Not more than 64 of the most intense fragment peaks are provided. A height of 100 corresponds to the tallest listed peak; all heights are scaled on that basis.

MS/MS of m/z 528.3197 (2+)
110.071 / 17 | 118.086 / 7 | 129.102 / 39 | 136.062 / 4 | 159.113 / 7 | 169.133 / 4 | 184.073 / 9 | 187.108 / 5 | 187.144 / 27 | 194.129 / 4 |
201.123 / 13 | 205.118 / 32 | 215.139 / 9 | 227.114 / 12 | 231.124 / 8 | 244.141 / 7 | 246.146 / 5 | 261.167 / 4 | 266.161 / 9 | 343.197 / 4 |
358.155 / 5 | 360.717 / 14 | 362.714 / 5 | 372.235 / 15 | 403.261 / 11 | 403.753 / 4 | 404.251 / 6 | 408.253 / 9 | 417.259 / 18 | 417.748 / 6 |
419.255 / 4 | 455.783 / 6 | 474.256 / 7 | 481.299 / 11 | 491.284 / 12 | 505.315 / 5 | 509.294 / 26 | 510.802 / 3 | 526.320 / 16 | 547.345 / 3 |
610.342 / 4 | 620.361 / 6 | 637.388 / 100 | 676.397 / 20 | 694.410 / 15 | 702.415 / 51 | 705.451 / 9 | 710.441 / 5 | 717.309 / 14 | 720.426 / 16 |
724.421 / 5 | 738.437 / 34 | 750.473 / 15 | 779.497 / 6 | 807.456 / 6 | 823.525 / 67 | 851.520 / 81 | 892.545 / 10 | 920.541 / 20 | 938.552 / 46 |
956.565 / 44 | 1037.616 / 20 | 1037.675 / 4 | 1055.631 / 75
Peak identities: y1 +V at 118.086; y2 +S at 205.118; y5 +KTL at 547.345; b2 +SR at 244.141; b3 +K at 372.235; b4 +H at 509.294; b5 +K at 637.388; b6 +T at 738.437; b7 +L at 851.520; b8 +S at 938.552; y2-H2O at 187.108; b2-NH3 at 227.114; b4-H2O at 491.284; b4-H2O²⁺ at 246.146; b5-NH3 at 620.361; b6-H2O at 720.426; b6-H2O²⁺ at 360.717; b7-H2O²⁺ at 417.259; b7-NH3²⁺ at 417.748; b8-H2O at 920.541; a4 at 481.299; a6 at 710.441; a7 at 823.525; precursor at 1055.631; int(TL-CO) at 187.144; int(LS) at 201.123; int(TL) at 215.139; int(KH) at 266.161; Imm-H at 110.071
Candidate: SRKHKTLSV, 0.99
Monoisotopic mass: 1054.6247 Da
Precursor mass error: +0.1 ppm
Intensity explained: 65%
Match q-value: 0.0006
Protein match: Lysosomal acid lipase/cholesteryl ester hydrolase (LIPA, P38571)
Protein's organism: Homo sapiens

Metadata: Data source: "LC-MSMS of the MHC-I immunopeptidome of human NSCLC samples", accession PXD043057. Species of origin: Homo sapiens. Conditions of this sample: material: lung tumor tissue; clinical group: non-small cell lung carcinoma; extract: MHC class I immunoprecipitation (W6/32), eluted peptides. No enzymatic digestion preceded the measurement of these peptides. Acquisition instrument: orbitrap.